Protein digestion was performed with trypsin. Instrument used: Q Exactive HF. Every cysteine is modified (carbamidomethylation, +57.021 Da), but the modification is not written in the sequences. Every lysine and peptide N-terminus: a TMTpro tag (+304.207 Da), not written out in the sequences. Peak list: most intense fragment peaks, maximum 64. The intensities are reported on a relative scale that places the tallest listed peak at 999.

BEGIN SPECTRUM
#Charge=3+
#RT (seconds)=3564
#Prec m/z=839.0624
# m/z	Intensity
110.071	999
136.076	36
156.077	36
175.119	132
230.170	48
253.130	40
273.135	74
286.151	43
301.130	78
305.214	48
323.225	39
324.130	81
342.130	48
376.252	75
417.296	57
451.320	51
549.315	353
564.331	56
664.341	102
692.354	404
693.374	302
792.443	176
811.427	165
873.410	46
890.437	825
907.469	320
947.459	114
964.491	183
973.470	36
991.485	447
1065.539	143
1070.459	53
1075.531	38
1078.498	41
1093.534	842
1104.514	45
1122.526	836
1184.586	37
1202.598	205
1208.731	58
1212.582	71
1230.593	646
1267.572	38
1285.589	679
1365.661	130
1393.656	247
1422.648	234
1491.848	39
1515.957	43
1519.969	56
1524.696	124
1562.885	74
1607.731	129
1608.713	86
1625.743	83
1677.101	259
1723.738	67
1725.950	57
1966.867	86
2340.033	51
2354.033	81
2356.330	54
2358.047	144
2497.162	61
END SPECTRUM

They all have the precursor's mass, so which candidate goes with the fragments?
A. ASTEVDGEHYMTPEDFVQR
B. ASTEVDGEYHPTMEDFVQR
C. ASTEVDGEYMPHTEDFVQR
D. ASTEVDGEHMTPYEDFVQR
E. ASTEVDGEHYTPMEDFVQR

Best fit: A

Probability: 0.99
Fragment annotation: imm H 110.071 | b8 1093.534 | y9 1122.526 | y7 890.437 | y10 1285.589 | b9 1230.593 | y8 991.485 | y4 549.315 | b6 907.469 | b4 693.374 | b10 1393.656 | y11 1422.648 | a9 1202.598 | b7 964.491 | b5 792.443 | a8 1065.539 | y1 175.119 | a10 1365.661 | b12-H2O 1607.731 | b11 1524.696 | y5 664.341 | b15 1966.867 | y13 1608.713 | b12 1625.743 | internal GEH 324.130 | internal HY 301.130 | b1 376.252 | internal HY-CO 273.135 | b9-H2O 1212.582 | y14 1723.738 | b3 564.331 | y18 2+ 1070.459 | tag ion 305.214 | internal PED 342.130 | y7-NH3 873.410 | y9-H2O 1104.514 | y2-NH3 286.151 | y10-H2O 1267.572 | b8-H2O 1075.531 | imm Y 136.076 | y8-H2O 973.470